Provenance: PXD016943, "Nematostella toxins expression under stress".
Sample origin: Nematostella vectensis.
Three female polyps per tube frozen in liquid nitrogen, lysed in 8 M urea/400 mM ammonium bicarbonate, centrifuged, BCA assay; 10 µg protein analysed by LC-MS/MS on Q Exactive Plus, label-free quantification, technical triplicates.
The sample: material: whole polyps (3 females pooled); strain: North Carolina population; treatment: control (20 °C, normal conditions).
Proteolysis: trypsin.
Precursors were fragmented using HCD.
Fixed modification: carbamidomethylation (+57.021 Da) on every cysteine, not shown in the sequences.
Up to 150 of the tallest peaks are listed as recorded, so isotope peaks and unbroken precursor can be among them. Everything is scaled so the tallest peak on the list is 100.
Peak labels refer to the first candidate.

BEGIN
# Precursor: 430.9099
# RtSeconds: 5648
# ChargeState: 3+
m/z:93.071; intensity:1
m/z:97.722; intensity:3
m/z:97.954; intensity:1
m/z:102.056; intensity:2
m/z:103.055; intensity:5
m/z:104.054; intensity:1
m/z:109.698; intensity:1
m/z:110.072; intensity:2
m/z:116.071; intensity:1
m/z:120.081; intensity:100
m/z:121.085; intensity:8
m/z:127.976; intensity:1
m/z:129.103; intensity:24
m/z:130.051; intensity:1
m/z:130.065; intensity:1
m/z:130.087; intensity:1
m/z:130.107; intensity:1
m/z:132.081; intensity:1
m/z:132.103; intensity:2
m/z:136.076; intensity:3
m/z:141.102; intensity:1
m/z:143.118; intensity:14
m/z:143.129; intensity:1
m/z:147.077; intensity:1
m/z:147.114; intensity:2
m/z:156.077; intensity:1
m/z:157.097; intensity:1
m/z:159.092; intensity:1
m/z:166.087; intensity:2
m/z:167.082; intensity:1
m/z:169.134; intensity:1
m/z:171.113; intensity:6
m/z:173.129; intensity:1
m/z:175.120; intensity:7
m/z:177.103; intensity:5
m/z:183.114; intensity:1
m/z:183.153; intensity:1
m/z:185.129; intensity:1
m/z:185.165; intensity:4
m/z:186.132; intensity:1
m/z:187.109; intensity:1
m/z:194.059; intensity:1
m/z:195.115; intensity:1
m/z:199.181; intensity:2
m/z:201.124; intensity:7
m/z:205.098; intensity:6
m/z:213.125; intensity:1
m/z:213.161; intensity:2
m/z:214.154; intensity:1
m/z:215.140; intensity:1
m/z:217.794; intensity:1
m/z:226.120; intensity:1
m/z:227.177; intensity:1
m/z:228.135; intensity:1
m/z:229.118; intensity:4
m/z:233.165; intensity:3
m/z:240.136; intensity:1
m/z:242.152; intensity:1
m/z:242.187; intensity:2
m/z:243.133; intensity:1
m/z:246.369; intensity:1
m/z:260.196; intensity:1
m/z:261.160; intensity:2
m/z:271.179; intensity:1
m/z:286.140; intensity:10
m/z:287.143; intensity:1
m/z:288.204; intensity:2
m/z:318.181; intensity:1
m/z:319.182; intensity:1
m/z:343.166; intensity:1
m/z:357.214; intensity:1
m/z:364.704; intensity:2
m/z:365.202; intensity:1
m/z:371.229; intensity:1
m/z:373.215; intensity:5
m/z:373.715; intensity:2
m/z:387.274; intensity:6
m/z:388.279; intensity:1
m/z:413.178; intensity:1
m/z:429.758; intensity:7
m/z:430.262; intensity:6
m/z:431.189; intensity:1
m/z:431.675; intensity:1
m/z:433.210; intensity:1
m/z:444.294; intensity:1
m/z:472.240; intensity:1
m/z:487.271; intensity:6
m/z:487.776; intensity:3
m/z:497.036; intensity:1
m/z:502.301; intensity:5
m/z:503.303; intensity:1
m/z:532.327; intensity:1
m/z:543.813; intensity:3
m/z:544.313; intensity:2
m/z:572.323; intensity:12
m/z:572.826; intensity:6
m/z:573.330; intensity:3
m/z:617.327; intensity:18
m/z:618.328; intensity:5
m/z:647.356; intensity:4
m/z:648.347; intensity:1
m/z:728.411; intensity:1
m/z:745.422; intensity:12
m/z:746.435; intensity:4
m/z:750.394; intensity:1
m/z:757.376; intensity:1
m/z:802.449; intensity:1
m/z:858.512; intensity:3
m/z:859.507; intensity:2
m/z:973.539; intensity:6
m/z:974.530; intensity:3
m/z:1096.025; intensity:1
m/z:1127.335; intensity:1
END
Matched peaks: 120.08 -> imm. F | 617.33 -> y5 | 143.12 -> int. GI-CO | 572.32 -> y10(2+) | 745.42 -> y6 | 286.14 -> int. GID | 121.09 -> imm. F 13C | 175.12 -> y1 | 201.12 -> int. ID-CO | 973.54 -> y8 | 205.10 -> b2 | 487.27 -> y8(2+) | 171.11 -> int. GI | 572.83 -> y10(2+) 13C | 387.27 -> y3 | 373.22 -> y6(2+) | 177.10 -> a2 | 502.30 -> y4 | 618.33 -> y5 13C | 229.12 -> int. ID | 185.17 -> int. VI-CO | 543.81 -> y9(2+) | 858.51 -> y7 | 487.78 -> y8(2+) 13C | 573.33 -> y10(2+) 13C2 | 288.20 -> y2 | 364.70 -> y6-NH3(2+) | 242.19 -> int. LK | 213.16 -> int. VI | 373.72 -> y6(2+) 13C | 859.51 -> y7 13C | 544.31 -> y9(2+) 13C | 433.21 -> b4 | 472.24 -> int. DLKD | 287.14 -> int. GID 13C | 365.20 -> y6-NH3(2+) 13C | 357.21 -> int. DLK | 271.18 -> y2-NH3 | 318.18 -> b3 | 503.30 -> y4 13C | 388.28 -> y3 13C
Top hit: FGIDLKDDVIR
Confidence in the match: 0.99
Precursor mass error: +7.7 ppm
Share of listed intensity explained: 72%
Bonds covered: 10 of 10
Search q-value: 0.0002
Order not shown by the fragments: none